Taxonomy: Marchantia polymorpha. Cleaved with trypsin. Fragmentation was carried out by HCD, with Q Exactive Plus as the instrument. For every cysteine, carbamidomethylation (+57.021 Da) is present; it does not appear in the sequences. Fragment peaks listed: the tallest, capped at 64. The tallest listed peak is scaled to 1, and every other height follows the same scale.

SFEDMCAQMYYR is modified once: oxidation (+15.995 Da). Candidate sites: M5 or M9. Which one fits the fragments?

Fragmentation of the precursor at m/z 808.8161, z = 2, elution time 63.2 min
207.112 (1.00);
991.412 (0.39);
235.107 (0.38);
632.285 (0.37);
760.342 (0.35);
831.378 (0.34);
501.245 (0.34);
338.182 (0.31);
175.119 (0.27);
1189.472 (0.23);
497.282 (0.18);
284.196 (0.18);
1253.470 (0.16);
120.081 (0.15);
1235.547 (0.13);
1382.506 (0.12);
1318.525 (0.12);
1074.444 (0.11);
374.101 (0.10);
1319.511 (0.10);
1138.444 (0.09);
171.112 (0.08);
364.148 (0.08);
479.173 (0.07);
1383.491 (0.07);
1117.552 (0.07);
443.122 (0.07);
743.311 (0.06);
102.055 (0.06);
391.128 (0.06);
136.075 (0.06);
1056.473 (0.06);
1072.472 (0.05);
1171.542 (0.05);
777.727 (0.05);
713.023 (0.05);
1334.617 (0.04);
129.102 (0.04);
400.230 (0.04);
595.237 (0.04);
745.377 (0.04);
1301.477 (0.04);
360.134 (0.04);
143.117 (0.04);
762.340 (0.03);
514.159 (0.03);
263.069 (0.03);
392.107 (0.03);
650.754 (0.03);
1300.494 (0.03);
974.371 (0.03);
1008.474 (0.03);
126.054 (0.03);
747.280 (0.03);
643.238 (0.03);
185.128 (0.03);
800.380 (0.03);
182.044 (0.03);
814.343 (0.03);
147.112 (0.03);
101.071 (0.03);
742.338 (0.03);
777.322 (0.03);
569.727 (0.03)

M5 bears the modification, and the peptide is SFEDM(+15.99)CAQMYYR. Putting the modification on M5 matches y4 at 632.285, y5 at 760.342 and y7 at 991.412; putting it on M9 does not.

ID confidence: almost certain
Ions assigned:
a2: 207.112
y7: 991.412
b2: 235.107
y4: 632.285
y5: 760.342
y6: 831.378
y3: 501.245
y2: 338.182
y1: 175.119
y9-CH4SO: 1189.472
y9: 1253.470
immonium F: 120.081
y10: 1382.506
y8-CH4SO: 1074.444
y8: 1138.444
b3: 364.148
b4: 479.173
y5-NH3: 743.311
immonium E: 102.055
immonium Y: 136.075
internal CAQ: 360.134
internal DM(+15.99): 263.069
immonium Q: 101.071
y8++: 569.727
Probable co-eluting peptide: VALVYGQM(+15.99)NEPPGAR (2+, m/z 809.40): b2 171.112, b3 284.196, y4 400.230, y5 497.282, y11 1235.547, y12 1334.617